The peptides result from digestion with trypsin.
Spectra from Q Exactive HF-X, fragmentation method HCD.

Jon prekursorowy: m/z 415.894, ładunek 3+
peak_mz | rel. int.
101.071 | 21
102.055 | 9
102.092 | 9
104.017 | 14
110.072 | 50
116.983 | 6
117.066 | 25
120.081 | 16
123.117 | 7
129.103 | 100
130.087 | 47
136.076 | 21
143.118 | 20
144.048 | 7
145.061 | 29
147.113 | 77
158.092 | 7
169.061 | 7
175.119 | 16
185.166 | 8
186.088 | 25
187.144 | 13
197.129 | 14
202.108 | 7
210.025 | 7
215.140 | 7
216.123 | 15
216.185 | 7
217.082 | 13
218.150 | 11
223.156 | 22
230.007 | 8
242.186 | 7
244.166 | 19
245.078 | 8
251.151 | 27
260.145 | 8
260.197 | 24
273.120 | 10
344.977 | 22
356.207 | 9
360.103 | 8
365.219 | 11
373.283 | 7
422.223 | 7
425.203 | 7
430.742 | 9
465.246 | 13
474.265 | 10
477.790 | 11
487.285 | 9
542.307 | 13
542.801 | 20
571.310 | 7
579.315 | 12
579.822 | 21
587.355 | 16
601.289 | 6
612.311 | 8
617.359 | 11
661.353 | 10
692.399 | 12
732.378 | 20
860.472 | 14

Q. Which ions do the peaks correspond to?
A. {"y1": 147.113, "y2": 260.197, "y3": 373.283, "y3 2+": 187.144, "y6": 732.378, "y7": 860.472, "y7 2+": 430.742, "y8 2+": 487.285, "y10 2+": 579.822, "b2": 145.061, "b3": 273.120, "y1-H2O": 129.103, "y1-NH3": 130.087, "y2-H2O": 242.186, "y7-NH3 2+": 422.223, "y9-H2O 2+": 542.307, "y9-NH3 2+": 542.801, "y10-NH3 2+": 571.310, "a2": 117.066, "int DDE": 360.103, "imm. Q": 101.071, "imm. E": 102.055}

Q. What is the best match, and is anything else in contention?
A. SGQIKDDEILK
Estimated probability: 99%

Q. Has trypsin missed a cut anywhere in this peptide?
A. 1, namely after K5.